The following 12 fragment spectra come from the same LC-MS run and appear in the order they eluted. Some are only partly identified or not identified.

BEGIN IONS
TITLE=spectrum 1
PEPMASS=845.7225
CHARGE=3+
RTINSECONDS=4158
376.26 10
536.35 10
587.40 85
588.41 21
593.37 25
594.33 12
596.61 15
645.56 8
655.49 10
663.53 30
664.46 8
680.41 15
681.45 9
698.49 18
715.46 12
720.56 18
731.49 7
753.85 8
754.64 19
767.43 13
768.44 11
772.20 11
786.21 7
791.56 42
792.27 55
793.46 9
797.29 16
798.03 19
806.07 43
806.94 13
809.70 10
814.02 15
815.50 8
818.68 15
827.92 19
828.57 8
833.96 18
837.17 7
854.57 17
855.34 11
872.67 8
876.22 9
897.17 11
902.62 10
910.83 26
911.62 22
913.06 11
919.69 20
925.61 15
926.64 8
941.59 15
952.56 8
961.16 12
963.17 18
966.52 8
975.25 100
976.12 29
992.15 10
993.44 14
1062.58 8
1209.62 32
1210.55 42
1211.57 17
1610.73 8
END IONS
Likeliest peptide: (tmt)-GSQC(cam)EPSSFPEASSSSSGC(cam)K(tmt) isolated at M+1 (prob. 99%)
Calculated monoisotopic mass: 2533.1467 Da | Cleavages seen: 12 of 19 | Observed mass: 2534.146 Da (M+1 peak) | Order taken from the database: G1-E5, P6-S7, P10-A12
Interpreted peaks: y1 at 376.26 | y2 at 536.35 | y3 at 593.37 | y4 at 680.41 | y5 at 767.43 | y6 at 854.57 | y7 at 941.59 | y11++ at 663.53 | y15++ at 872.67 | b5 at 791.56 | b7 at 975.25 | b8 at 1062.58 | b9 at 1209.62 | b12++ at 753.85 | b13++ at 797.29 | y3 isotope at 594.33 | b7 isotope at 976.12

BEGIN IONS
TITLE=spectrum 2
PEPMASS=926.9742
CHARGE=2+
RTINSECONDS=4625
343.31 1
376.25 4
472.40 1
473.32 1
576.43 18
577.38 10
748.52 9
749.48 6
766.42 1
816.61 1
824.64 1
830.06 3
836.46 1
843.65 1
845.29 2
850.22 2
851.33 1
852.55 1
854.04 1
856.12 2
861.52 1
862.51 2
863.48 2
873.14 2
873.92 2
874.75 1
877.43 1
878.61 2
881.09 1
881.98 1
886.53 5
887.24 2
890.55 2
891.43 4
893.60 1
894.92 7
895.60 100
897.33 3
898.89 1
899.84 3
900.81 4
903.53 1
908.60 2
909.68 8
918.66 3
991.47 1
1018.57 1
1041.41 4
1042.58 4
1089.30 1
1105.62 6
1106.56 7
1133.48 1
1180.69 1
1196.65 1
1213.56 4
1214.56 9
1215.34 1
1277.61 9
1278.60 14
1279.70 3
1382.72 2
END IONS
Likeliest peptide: (tmt)-LEGQM(ox)GEDGN(deam)SIK(tmt) (prob. 65%)
Observed mass: 1851.934 Da
Interpreted peaks: y1 at 376.25 | y3 at 576.43 | y5 at 748.52 | y6 at 863.48 | b8 at 1105.62 | b10 at 1277.61

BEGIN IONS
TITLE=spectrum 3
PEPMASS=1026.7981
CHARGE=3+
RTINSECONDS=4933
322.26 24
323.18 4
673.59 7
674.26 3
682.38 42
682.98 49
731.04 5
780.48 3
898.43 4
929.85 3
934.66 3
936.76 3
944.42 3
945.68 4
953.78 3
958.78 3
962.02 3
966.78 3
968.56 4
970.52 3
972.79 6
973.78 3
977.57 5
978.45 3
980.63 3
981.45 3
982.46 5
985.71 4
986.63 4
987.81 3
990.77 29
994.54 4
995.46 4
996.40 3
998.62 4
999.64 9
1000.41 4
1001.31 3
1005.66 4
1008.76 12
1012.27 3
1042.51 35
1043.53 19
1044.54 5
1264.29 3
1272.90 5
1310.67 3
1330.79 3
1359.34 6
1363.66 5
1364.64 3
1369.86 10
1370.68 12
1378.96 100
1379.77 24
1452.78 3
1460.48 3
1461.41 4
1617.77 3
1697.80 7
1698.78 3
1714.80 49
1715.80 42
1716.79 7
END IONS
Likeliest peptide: (tmt)-MTGFNSGGNNTTTSN(deam)GSPSSNSGRPDFR isolated at M+1 (prob. 50%)
Observed mass: 3077.372 Da (M+1 peak)
Interpreted peaks: y2 at 322.26 | y13 at 1363.66 | y13++ at 682.38 | y27++ at 1359.34 | b5 at 780.48 | b8 at 981.45 | b11 at 1310.67 | b15 at 1714.80 | b24++ at 1272.90 | b26++ at 1378.96 | b15-NH3 at 1697.80 | b26-H2O++ at 1369.86 | y13 isotope at 1364.64 | b15-NH3 isotope at 1698.78 | b15 isotope at 1715.80

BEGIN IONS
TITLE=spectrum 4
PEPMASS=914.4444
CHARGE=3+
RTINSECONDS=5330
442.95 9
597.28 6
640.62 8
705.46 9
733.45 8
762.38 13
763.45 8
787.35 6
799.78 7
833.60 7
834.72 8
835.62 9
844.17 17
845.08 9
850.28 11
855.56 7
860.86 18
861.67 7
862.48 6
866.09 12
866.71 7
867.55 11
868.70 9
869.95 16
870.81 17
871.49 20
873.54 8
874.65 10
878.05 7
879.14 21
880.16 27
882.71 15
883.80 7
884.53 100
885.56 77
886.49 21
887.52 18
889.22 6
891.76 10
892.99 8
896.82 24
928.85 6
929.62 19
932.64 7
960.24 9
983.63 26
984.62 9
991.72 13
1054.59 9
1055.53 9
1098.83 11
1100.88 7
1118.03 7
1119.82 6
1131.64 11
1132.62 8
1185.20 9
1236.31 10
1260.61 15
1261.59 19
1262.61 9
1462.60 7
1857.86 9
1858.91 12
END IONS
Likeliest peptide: (tmt)-VDC(cam)TGPGSGAEGSGPGAAVPGGSGVGTPR isolated at M+1 (prob. 90%)
Calculated monoisotopic mass: 2739.3085 Da | Cleavages seen: 9 of 28 | Observed mass: 2740.311 Da (M+1 peak) | Order taken from the database: V1-T4, P6-A10, G12-G14, P15-A17, G21-R29
Interpreted peaks: y9 at 787.35 | y10 at 884.53 | y10++ at 442.95 | y11 at 983.63 | y12 at 1054.59 | y15++ at 640.62 | b4 at 705.46 | b5 at 762.38 | b10 at 1131.64 | b11 at 1260.61 | b17++ at 844.17 | y10-NH3 at 867.55 | y23-H2O++ at 932.64 | b5 isotope at 763.45 | y11 isotope at 984.62 | b10 isotope at 1132.62

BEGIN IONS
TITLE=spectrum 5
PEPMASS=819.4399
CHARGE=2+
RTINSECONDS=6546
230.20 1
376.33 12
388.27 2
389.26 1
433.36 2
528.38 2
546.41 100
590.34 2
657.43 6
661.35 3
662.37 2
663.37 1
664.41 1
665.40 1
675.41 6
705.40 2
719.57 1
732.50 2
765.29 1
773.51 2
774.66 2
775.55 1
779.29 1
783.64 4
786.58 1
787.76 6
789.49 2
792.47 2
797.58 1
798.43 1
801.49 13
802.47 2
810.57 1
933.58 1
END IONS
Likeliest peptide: (tmt)-VC(cam)TDC(cam)GINLK(tmt) (prob. 65%); else (tmt)-WSSTTAPAC(cam)AK(tmt) (prob. 10%)
Another sequence also explains some of the peaks.
Observed mass: 1636.865 Da
Interpreted peaks (best match): y1 at 376.33

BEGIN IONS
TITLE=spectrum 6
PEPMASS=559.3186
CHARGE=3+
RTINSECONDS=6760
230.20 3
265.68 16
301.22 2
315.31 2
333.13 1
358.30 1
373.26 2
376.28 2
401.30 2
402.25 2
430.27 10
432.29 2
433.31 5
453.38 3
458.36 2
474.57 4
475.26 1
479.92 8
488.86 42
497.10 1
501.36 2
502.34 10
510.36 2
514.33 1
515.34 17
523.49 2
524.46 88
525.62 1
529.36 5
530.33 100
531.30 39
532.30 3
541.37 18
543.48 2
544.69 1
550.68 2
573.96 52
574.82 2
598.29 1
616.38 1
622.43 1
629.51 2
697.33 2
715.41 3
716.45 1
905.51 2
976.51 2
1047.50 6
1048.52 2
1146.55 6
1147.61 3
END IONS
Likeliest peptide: (tmt)-DSPSVW(kyn)AAVPGK(tmt) (prob. 90%)
Calculated monoisotopic mass: 1674.9347 Da | Error: -0.4 ppm | Cleavages seen: 7 of 11 | Observed mass: 1674.934 Da | Order taken from the database: D1-P3, S4-V5, G11-K12
Interpreted peaks: y2 at 433.31 | y3 at 530.33 | y3++ at 265.68 | y4 at 629.51 | b3 at 529.36 | b5 at 715.41 | b6++ at 453.38 | b7 at 976.51 | b7++ at 488.86 | b8 at 1047.50 | b8++ at 524.46 | b9 at 1146.55 | b9++ at 573.96 | b5-H2O at 697.33 | b7-H2O++ at 479.92 | b8-H2O++ at 515.34 | a3 at 501.36 | y3 isotope at 531.30 | b5 isotope at 716.45 | b8 isotope at 1048.52

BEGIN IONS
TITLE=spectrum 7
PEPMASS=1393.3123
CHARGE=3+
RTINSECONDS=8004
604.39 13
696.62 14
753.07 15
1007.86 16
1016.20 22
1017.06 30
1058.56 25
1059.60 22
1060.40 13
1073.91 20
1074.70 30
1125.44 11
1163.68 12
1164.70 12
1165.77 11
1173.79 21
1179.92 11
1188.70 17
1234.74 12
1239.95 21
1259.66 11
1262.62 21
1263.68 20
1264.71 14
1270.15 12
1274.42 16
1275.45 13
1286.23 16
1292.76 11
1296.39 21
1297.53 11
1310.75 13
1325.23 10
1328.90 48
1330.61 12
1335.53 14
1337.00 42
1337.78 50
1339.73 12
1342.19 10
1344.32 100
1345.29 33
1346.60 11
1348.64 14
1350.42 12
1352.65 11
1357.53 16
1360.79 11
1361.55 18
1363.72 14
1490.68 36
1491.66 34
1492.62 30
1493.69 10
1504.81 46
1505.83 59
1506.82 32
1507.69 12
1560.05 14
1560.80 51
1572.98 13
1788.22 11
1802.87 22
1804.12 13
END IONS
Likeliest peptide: (tmt)-RC(cam)SETGGSVVELPTVSQEPSGPSDSETDC(cam)MYGNGK(tmt) isolated at M+2 (prob. 70%); else (tmt)-RC(cam)SETGGSVVELPTVSQ(deam)EPSGPSDSETDC(cam)MYGNGK(tmt) isolated at M+1 (prob. 20%)
Deamidation and a 13C precursor both add about 1 Da.
Observed mass: 4176.915 Da (M+2 peak)
Interpreted peaks (best match): y4 at 604.39 | y7 at 1058.56 | y11 at 1490.68 | y17++ at 1016.20 | y23++ at 1337.00 | b9 at 1163.68 | b10 at 1262.62 | b11++ at 696.62 | b12 at 1504.81 | b12++ at 753.07 | b18++ at 1073.91 | b23++ at 1286.23 | b28++ at 1560.05 | a11 at 1363.72 | b10 isotope at 1263.68 | y11 isotope at 1491.66

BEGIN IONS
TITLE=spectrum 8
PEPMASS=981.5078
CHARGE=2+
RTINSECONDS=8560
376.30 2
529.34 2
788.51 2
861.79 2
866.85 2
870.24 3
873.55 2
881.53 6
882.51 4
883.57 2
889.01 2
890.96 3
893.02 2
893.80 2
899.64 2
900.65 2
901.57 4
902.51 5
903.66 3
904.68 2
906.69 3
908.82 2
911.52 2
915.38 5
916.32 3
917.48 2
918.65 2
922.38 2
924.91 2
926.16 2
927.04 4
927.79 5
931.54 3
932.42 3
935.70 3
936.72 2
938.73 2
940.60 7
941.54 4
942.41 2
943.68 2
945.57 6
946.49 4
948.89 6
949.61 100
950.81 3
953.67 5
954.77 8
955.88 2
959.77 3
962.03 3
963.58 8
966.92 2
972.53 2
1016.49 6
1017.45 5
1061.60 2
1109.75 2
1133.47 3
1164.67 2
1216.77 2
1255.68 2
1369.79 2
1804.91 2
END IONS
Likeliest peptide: (tmt)-EAVC(cam)VIDM(ox)SSFTK(tmt) isolated at M+1 (prob. 30%)
Observed mass: 1961.001 Da (M+1 peak)
Interpreted peaks: y1 at 376.30 | y6 at 945.57 | b3 at 529.34 | b5 at 788.51 | b6 at 901.57 | b7 at 1016.49 | a6 at 873.55 | y6 isotope at 946.49

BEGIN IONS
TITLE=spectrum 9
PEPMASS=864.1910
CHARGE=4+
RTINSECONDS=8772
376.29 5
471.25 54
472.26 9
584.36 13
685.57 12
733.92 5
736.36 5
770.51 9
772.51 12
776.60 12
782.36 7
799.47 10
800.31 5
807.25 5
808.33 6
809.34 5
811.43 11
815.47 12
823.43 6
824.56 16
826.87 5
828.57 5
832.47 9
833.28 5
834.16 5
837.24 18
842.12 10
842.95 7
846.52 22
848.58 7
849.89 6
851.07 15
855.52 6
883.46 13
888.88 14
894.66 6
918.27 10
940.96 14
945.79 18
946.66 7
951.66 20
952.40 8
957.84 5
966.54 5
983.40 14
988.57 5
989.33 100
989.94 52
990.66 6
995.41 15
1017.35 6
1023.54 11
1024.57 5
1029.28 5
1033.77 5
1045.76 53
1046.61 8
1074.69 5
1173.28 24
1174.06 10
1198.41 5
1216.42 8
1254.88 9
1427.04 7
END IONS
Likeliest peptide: (tmt)-TSLGSGFGSPSVTDSRPLNPSAYSSSTLPAQR (prob. 90%)
Calculated monoisotopic mass: 3452.7375 Da | Error: -0.7 ppm | Cleavages seen: 12 of 31 | Observed mass: 3452.735 Da | Order taken from the database: T1-S9, P10-V12, T13-D14, S15-R16, P17-L18, P20-A22, P29-R32
Interpreted peaks: y4 at 471.25 | y5 at 584.36 | y6 at 685.57 | y7 at 772.51 | y18++ at 966.54 | y20++ at 1074.69 | y23++ at 1216.42 | y23+++ at 811.43 | b9 at 1023.54 | b16++ at 883.46 | b18++ at 988.57 | b19++ at 1045.76 | b22++ at 1173.28 | b23++ at 1254.88 | y4 isotope at 472.26 | b9 isotope at 1024.57

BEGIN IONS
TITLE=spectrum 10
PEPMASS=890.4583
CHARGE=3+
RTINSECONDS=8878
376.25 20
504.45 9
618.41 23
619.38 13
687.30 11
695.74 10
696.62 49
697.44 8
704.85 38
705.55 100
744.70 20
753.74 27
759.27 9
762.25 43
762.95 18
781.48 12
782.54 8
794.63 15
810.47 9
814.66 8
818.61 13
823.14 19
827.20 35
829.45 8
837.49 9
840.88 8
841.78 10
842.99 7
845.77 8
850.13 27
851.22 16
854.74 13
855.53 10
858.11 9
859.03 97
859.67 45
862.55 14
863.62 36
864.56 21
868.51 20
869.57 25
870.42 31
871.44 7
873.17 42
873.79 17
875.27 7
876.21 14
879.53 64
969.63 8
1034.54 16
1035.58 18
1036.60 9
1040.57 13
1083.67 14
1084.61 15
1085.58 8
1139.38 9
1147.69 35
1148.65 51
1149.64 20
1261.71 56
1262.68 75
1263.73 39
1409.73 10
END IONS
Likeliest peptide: (tmt)-SLEW(kyn)IGDINPNNGGTSYNQK(tmt) (prob. 80%)
Observed mass: 2668.353 Da
Interpreted peaks: y1 at 376.25 | y2 at 504.45 | y3 at 618.41 | y4 at 781.48 | y5 at 868.51 | y6 at 969.63 | y11++ at 704.85 | y12++ at 762.25 | y13++ at 818.61 | y14++ at 876.21 | b5 at 862.55 | b7 at 1034.54 | b9 at 1261.71 | y8 or b18++ at 1083.67 | b8 or b19++ at 1147.69

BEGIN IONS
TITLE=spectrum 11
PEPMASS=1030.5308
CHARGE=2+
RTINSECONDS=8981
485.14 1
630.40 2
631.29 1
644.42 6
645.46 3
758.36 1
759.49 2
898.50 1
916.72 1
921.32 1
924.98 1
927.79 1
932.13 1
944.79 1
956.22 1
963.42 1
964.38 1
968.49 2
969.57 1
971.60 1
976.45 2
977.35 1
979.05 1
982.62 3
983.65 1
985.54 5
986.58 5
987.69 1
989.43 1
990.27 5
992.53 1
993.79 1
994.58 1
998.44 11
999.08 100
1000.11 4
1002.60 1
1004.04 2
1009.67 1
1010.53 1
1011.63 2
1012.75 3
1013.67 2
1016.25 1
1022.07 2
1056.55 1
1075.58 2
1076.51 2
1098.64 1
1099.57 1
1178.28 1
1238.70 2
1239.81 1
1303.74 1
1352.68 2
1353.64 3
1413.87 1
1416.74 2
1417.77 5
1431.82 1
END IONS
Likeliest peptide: (tmt)-AAEEQGM(ox)LPEDLSGVIR (prob. 80%)
Observed mass: 2059.047 Da
Interpreted peaks: y6 at 644.42 | y9 at 985.54 | b4 at 630.40 | b11 at 1416.74 | y9-NH3 at 968.49 | b4 isotope at 631.29 | y9-NH3 isotope at 969.57

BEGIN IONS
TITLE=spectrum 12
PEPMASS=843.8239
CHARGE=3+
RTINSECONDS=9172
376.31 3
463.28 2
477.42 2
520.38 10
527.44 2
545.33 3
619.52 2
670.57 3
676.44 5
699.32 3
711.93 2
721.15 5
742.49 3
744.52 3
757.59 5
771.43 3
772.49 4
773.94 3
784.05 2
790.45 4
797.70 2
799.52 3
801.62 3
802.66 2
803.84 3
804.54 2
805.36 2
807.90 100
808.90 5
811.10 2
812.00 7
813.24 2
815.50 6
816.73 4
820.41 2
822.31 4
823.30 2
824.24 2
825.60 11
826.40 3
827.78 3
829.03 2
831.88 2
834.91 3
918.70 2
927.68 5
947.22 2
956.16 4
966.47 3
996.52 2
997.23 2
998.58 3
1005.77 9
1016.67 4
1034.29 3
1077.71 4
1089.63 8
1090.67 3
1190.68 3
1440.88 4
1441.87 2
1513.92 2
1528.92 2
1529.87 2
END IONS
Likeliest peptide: EELSSLK(tmt)PILTPSTGAGVGSK(tmt) (prob. 99%)
Calculated monoisotopic mass: 2528.4467 Da | Error: +1.2 ppm | Cleavages seen: 9 of 20 | Observed mass: 2528.450 Da | Order taken from the database: E1-K7, P8-L10, P12-T14, G15-A16
Interpreted peaks: y1 at 376.31 | y2 at 463.28 | y3 at 520.38 | y5 at 676.44 | y7 at 804.54 | y10 at 1089.63 | y10++ at 545.33 | y11 at 1190.68 | y14 at 1513.92 | y14++ at 757.59 | b7 at 1016.67 | b10++ at 670.57 | b11 at 1440.88 | b11++ at 721.15 | b17++ at 956.16 | b18++ at 1005.77 | b19++ at 1034.29 | b20++ at 1077.71 | b7-H2O at 998.58 | y10 isotope at 1090.67 | b11 isotope at 1441.87

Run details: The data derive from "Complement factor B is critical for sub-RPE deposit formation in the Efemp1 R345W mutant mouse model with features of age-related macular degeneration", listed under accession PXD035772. The sample is from Mus musculus. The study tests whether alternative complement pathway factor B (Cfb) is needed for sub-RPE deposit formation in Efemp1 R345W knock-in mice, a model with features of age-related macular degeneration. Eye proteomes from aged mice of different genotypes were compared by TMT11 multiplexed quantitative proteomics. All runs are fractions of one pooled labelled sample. Peptides were generated by digestion with trypsin. The mass spectrometer used was Orbitrap Fusion Lumos, with CID as the fragmentation method. Fragment m/z values are accurate only to about 0.5.